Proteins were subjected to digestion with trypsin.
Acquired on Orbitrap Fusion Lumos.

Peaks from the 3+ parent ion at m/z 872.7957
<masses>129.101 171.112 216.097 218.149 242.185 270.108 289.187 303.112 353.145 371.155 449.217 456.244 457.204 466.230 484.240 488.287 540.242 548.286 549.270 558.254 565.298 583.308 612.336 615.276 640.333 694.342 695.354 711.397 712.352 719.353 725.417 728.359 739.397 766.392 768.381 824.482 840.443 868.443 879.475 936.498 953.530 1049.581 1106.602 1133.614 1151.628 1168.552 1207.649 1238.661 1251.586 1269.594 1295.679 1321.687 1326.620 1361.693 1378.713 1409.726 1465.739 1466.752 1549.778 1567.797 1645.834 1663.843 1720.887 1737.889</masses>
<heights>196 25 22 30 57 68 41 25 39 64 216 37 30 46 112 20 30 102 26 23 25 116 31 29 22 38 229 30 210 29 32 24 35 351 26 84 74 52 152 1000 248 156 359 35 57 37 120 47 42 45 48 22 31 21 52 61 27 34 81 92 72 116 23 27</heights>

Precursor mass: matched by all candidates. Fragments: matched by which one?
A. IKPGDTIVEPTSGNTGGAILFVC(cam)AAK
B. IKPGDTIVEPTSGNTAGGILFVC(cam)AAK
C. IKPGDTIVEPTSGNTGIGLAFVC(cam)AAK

C fits best. Ion types: b and y; matched: 22 for A, 20 for B and 26 for C.

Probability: 99%
What each peak is:
y9: 936.50
y11: 1106.60
y7: 766.39
b9: 953.53
y6: 695.35
y4: 449.22
y1-H2O: 129.10
y10: 1049.58
y8: 879.48
y12: 1207.65
PGDTIV internal: 583.31
y17: 1663.84
PGDTI internal: 484.24
y5: 548.29
b16: 1567.80
b8: 824.48
b16-H2O: 1549.78
y17-H2O: 1645.83
PGD internal: 270.11
PGDT internal: 371.16
b14: 1409.73
b2: 242.19
b11: 1151.63
y14: 1378.71
b13: 1295.68
b12: 1238.66
y3: 289.19
b11-H2O: 1133.61
y15 M+1: 1466.75
b7: 725.42
b6: 612.34
PTSGN internal: 457.20
y2: 218.15
b18: 1737.89
y15: 1465.74
GI internal: 171.11
C(cam)AA internal: 303.11
PTSGNT internal: 558.25
b18-NH3: 1720.89
y13: 1321.69
NT internal: 216.10
y14-NH3: 1361.69